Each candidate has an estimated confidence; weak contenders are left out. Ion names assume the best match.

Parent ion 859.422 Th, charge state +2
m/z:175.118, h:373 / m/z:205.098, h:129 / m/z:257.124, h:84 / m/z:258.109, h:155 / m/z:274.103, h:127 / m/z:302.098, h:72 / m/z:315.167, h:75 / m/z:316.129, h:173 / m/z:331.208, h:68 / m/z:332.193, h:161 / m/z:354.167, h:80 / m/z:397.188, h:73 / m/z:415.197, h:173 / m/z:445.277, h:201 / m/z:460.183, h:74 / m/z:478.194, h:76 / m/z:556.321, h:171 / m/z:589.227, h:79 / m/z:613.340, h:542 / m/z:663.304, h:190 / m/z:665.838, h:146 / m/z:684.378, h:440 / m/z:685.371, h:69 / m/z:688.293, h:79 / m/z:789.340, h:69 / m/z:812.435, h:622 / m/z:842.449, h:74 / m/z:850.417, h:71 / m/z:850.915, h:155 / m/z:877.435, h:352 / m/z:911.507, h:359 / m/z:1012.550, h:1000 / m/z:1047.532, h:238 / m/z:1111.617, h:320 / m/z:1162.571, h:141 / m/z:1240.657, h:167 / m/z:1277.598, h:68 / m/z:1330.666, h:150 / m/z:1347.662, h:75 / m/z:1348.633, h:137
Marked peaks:
175.118 y1 +R
331.208 y3 +GV
556.321 y5 +PQ
613.340 y6 +G
684.378 y7 +A
812.435 y8 +Q
911.507 y9 +V
1012.550 y10 +T
1111.617 y11 +V
1240.657 y12 +E
205.098 b2 +FG
478.194 b5 +TGD
460.183 b5-H2O
589.227 b6-H2O
688.293 b7-H2O
789.340 b8-H2O
850.417 prec-H2O++
850.915 prec-NH3++
257.124 internal QAG
274.103 internal TGD
302.098 internal GDE
Proposed peptides: {"FGTGDEVTVQAGPQGVR": "good"}
Monoisotopic mass: 1716.8431 Da | Matched intensity: 65% | Cleavages seen: 11 of 16 | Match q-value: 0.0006 | Taxon: Ruegeria pomeroyi | Stretches of unproven order: F1-G2, T3-D5, P13-Q14, G15-V16

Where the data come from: The study covers Alteromonas macleodii and Ruegeria pomeroyi DSS-3. Recorded for this sample: strain: DSS-3; material: cells; medium: acetate. Enzyme: trypsin. Acquisition was done on Orbitrap Fusion.